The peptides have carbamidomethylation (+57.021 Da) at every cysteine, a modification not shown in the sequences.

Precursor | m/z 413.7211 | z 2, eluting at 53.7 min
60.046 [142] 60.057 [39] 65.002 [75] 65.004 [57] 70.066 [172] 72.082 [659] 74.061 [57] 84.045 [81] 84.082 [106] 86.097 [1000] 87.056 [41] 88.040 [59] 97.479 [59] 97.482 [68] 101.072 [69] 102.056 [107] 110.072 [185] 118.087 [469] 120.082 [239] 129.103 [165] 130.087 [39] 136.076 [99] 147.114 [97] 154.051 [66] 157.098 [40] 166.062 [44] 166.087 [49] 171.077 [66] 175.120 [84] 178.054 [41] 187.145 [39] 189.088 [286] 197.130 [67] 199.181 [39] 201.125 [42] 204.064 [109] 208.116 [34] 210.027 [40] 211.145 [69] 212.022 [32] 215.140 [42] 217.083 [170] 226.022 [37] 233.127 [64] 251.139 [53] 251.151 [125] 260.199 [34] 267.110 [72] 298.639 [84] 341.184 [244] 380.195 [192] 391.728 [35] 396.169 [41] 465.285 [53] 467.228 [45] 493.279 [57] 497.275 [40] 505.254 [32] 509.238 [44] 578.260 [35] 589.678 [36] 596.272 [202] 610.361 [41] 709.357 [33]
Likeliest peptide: SEIHEIV
How sure: probable, 95%
PTMs: none
Elemental formula: C36H59N9O13
Mass error: +5.3 ppm
Share of listed intensity explained: 58%
Bonds covered: 5 of 6
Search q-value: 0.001
Observed mass: 825.428 Da
Termini: one end was not made by the enzyme
Residues the ladder does not order: S1-E2
Peak identities:
60.046 [142] [a(1)] 60.057 [39] [unknown] 65.002 [75] [unknown] 65.004 [57] [unknown] 70.066 [172] [unknown] 72.082 [659] [Imm-V] 74.061 [57] [unknown] 84.045 [81] [Imm-E-H2O] 84.082 [106] [unknown] 86.097 [1000] [Imm-L/I] 87.056 [41] [unknown] 88.040 [59] [unknown] 97.479 [59] [unknown] 97.482 [68] [unknown] 101.072 [69] [unknown] 102.056 [107] [Imm-E] 110.072 [185] [Imm-H] 118.087 [469] [y(1)] 120.082 [239] [unknown] 129.103 [165] [unknown] 130.087 [39] [unknown] 136.076 [99] [unknown] 147.114 [97] [unknown] 154.051 [66] [unknown] 157.098 [40] [unknown] 166.062 [44] [unknown] 166.087 [49] [unknown] 171.077 [66] [unknown] 175.120 [84] [unknown] 178.054 [41] [unknown] 187.145 [39] [unknown] 189.088 [286] [a(2)] 197.130 [67] [unknown] 199.181 [39] [unknown] 201.125 [42] [unknown] 204.064 [109] [unknown] 208.116 [34] [unknown] 210.027 [40] [unknown] 211.145 [69] [unknown] 212.022 [32] [unknown] 215.140 [42] [unknown] 217.083 [170] [b(2)] 226.022 [37] [unknown] 233.127 [64] [unknown] 251.139 [53] [unknown] 251.151 [125] [internal-IH] 260.199 [34] [unknown] 267.110 [72] [internal-HE] 298.639 [84] [b(5)^2+] 341.184 [244] [unknown] 380.195 [192] [internal-EIH] 391.728 [35] [unknown] 396.169 [41] [unknown] 465.285 [53] [unknown] 467.228 [45] [b(4)] 493.279 [57] [internal-IHEI] 497.275 [40] [y(4)] 505.254 [32] [unknown] 509.238 [44] [internal-EIHE] 578.260 [35] [b(5)-H2O] 589.678 [36] [unknown] 596.272 [202] [b(5)] 610.361 [41] [y(5)] 709.357 [33] [b(6)]

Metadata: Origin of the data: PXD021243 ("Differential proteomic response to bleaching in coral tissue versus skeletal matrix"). Experimental condition: organism: Montipora capitata; material: skeletal matrix; treatment: non-bleached. The peptides result from digestion with trypsin. Acquired on Q Exactive with HCD.